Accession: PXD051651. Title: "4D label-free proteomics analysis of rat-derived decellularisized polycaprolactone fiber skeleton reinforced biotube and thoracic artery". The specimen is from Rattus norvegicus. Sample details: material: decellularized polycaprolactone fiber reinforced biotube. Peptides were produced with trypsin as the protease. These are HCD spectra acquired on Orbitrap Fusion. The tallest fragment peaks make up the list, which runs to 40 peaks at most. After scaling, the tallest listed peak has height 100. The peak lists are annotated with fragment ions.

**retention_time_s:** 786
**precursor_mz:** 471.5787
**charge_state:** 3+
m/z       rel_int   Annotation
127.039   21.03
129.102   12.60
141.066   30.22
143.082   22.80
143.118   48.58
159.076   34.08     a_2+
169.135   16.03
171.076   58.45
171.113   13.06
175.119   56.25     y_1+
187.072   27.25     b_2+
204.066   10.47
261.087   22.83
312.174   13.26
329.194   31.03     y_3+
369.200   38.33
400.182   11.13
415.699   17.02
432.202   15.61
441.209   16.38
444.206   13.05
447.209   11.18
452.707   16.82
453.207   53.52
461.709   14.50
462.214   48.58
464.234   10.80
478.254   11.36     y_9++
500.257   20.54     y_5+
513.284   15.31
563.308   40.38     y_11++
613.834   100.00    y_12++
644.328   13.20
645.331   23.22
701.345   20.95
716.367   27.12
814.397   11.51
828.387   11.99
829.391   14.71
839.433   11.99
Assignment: GETGLRGEIGNPGR
ID confidence: fairly high
Mods: none
Molecular formula: C57H97N21O21
Error: -1.8 ppm
Explained intensity: 32%
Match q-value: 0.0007
Protein match: Collagen alpha-2(I) chain (Col1a2, P02466)
Taxon: Rattus norvegicus
Stretches of unproven order: G1-E2, G4-L5, R6-I9, G10-N11, P12-G13